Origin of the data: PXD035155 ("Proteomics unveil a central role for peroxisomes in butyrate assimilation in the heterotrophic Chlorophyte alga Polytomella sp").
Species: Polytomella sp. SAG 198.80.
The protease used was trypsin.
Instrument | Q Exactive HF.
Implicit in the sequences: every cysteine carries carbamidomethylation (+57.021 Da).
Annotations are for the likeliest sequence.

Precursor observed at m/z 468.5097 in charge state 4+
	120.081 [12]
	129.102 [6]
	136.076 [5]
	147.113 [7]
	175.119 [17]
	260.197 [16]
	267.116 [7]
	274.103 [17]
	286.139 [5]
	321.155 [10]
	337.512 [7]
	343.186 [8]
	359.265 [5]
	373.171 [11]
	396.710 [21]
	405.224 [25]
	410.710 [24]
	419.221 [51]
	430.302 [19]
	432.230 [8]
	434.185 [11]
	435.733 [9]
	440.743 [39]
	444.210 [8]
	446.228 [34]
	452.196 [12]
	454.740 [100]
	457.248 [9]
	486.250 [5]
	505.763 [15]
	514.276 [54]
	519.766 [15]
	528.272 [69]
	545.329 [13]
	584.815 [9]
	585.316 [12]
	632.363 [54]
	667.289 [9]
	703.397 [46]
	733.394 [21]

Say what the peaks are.
147.11	y(1)
260.20	y(2)
359.27	y(3)
430.30	y(4)
545.33	y(5)
632.36	y(6)
703.40	y(7)
419.22	b(7)^2+
454.74	b(8)^2+
528.27	b(9)^2+
584.82	b(10)^2+
129.10	y(1)-18
410.71	b(7)-17^2+
446.23	b(8)-17^2+
519.77	b(9)-17^2+
274.10	int. ASD
286.14	int. DAV
373.17	int. SDAV
120.08	F immonium
136.08	Y immonium
585.32	b(10)^2+ isotope

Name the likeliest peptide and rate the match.
KLAHSYHAFLASDAVIK (prob. 99%)

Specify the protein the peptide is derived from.
Ribosomal protein (PPAR00522_LOCUS2490, A0A7S0ULK5, Polytomella parva), residues 101 to 117; it is shared, with other genes numbering 1.

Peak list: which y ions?
y1, y2, y3, y4, y5, y6 and y7.

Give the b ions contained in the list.
b7, b8, b9 and b10.

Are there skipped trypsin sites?
Total missed: 1 (after K1).